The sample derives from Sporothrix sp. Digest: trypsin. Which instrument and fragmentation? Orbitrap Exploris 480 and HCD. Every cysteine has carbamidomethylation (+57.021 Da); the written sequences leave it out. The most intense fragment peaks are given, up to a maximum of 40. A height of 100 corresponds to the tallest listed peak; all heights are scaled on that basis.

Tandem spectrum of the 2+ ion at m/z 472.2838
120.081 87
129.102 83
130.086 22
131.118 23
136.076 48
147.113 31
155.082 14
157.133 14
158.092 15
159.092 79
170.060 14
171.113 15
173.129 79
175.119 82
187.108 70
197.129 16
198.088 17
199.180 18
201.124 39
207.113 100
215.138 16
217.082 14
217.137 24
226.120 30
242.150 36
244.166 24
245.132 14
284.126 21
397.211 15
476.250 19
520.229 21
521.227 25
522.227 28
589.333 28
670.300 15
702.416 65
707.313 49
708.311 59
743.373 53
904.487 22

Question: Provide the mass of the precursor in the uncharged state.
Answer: That works out to 942.553 Da: (m/z − 1.00728) × 2.

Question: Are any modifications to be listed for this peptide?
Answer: Nope.

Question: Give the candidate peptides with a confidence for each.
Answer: {"LQLLTAER": 0.98}

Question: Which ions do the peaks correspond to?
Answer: 175.12 (y1), 476.25 (y4), 589.33 (y5), 702.42 (y6), 242.15 (b2), 158.09 (y1-NH3)

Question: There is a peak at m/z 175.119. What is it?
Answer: That peak, m/z 175.119, is y1: the last residue (R), charge 1+.

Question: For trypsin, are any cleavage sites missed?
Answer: None were missed.

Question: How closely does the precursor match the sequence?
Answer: The m/z calculates to 472.2822, so the error is +3.4 ppm.